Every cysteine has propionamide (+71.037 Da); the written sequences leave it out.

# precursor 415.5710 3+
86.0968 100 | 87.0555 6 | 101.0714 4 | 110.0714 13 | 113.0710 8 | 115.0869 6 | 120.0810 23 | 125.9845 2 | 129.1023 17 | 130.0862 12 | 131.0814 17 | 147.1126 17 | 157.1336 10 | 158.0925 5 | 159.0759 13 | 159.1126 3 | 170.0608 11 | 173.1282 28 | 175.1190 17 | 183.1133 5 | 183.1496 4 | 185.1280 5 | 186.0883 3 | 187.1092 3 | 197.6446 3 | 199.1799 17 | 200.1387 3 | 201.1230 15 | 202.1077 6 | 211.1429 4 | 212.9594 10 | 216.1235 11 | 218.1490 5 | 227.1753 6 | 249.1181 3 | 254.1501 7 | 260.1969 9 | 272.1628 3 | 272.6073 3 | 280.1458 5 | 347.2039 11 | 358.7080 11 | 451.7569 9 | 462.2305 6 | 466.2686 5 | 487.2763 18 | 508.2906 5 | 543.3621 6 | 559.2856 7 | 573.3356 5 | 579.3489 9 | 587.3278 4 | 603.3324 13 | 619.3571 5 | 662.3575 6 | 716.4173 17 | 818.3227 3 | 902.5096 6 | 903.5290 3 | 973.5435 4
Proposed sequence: ASLASVHLFTAK
Estimated confidence: 0.99
Modified residues: none; Elemental formula: C57H93N15O16; Theoretical neutral mass: 1243.6925 Da; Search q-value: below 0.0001; Protein: Vacuolar protein sorting-associated protein 51 homolog (VPS51, A6QQ47); Species: Bos taurus; Neutral mass: 1243.691 Da
Fragment annotation: L/I immonium (86.0968) | H immonium (110.0714) | F immonium (120.0810) | y1-H2O (129.1023) | y1-NH3 (130.0862) | a2 (131.0814) | y1 (147.1126) | internal-LA-CO (157.1336) | b2 (159.0759) | internal-SV-CO (159.1126) | internal-LA (185.1280) | internal-SV (187.1092) | y2-H2O (200.1387) | y2-NH3 (201.1230) | y2 (218.1490) | b3-H2O (254.1501) | b3 (272.1628) | y6^2 (358.7080) | y8^2 (451.7569) | y4 (466.2686) | y9^2 (487.2763) | y5 (579.3489) | y11^2 (587.3278) | y6 (716.4173) | y8 (902.5096) | y9 (973.5435)

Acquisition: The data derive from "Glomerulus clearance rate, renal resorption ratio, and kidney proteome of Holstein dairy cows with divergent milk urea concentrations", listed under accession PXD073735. Derived from Bos taurus. Conditions of this sample: strain: German Holstein; material: kidney cortex and medulla; medium: total mixed ration, 15% crude protein. The proteins had been digested by trypsin. These spectra were measured on Q Exactive HF.